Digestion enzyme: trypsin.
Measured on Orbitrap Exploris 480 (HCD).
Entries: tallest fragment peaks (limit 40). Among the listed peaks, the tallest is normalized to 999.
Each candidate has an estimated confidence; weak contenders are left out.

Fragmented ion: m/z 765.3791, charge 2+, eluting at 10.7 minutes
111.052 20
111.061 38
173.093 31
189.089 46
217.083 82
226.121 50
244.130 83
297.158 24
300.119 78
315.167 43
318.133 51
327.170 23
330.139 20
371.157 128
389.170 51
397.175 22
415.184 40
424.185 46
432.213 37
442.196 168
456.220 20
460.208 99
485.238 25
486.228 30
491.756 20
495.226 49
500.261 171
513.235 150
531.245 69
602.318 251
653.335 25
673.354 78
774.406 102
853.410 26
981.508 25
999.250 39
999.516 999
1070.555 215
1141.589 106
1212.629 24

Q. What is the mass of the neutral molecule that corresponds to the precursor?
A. That works out to 1528.744 Da: (m/z − 1.00728) × 2.

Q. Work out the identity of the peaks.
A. 602.318 (y6) | 673.354 (y7 +A) | 774.406 (y8 +T) | 999.516 (y10 +PQ) | 500.261 (y10++) | 1070.555 (y11 +A) | 1141.589 (y12 +A) | 1212.629 (y13 +A) | 217.083 (b2 +SE) | 318.133 (b3 +T) | 389.170 (b4 +A) | 460.208 (b5 +A) | 531.245 (b6 +A) | 981.508 (y10-H2O) | 491.756 (y10-NH3++) | 300.119 (b3-H2O) | 371.157 (b4-H2O) | 442.196 (b5-H2O) | 513.235 (b6-H2O) | 189.089 (a2) | 432.213 (a5) | 173.093 (int. TA) | 226.121 (int. PQ) | 244.130 (int. TAA) | 297.158 (int. APQ) | 315.167 (int. TAAA) | 327.170 (int. PQT)

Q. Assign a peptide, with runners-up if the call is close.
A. SETAAAPQTAPSAEAK (confidence 0.99)